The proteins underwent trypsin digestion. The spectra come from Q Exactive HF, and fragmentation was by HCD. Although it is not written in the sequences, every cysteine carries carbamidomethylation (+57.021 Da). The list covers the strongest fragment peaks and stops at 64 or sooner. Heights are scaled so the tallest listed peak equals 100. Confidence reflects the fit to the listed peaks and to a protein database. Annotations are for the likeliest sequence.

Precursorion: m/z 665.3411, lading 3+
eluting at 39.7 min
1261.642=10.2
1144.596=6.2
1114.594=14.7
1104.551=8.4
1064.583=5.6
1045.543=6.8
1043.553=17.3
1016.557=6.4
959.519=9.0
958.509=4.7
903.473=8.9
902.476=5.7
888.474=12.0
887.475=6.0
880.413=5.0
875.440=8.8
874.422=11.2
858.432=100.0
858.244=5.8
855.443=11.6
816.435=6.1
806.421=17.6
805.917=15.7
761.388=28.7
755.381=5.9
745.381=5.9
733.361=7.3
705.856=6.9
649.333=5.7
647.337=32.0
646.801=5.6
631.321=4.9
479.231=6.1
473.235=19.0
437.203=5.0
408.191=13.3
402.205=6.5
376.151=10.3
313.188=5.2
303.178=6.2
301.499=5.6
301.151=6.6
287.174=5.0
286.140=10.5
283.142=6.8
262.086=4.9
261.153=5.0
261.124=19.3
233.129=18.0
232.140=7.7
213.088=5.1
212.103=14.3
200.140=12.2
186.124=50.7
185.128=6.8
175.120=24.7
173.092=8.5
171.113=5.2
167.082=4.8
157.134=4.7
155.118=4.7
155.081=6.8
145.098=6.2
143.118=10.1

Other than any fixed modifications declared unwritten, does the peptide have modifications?
No modification to report.

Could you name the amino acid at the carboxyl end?
R, that is, arginine.

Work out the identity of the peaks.
  175.120 y1 +R
  437.203 y3 +MM
  647.337 y5 +PL
  761.388 y6 +N
  858.432 y7 +P
  1043.553 y9 +GK
  1114.594 y10 +A
  1261.642 y11 +F
  631.321 y11++
  173.092 b2 +AT
  473.235 b5 +GKD
  733.361 b7 +PY
  880.413 b8 +F
  874.422 y15-NH3++
  155.081 b2-H2O
  212.103 b3-H2O
  145.098 a2
  186.124 GK internal
  213.088 DP internal
  233.129 PY-CO internal
  261.124 PY internal
  287.174 TGK internal
  301.151 GKD internal
  376.151 DPY internal
  408.191 PYF internal
  479.231 PYFA internal

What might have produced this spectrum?
ATGKDPYFAGKPNPLMMR
Certainty: secure

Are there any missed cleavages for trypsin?
The enzyme failed to cut after K4, giving a count of 1.

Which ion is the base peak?
m/z: 858.432 | Ion: y7 | Description: the last 7 residues (PNPLMMR), charge 1+

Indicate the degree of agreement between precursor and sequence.
A theoretical m/z of 665.3377 puts the error at +5.1 ppm.

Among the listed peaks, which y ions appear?
y1, y3, y5, y6, y7, y9, y10 and y11.